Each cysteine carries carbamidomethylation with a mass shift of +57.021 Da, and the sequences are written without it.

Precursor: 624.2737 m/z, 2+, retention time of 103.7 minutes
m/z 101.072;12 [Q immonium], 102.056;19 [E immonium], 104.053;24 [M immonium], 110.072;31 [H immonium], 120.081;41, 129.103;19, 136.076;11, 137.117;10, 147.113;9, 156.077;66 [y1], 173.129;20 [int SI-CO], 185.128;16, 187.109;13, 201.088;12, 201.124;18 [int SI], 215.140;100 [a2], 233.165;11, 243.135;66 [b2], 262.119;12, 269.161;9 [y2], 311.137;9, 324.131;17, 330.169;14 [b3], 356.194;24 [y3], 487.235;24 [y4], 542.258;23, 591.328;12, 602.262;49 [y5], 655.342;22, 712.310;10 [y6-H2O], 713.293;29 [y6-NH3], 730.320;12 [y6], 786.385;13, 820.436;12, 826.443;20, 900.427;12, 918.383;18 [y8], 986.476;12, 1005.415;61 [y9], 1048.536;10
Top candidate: LESGMQN[Deamidated]MSIH, probability 98%
Theoretical neutral mass: 1246.5322 Da
Mass error: +0.5 ppm
Backbone bonds with an ion: 8 of 10
Species: Homo sapiens
Measured neutral mass: 1246.533 Da
Order taken from the database: L1-E2, G4-M5

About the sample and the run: Organism of origin: Homo sapiens. The experiment used HCD for fragmentation.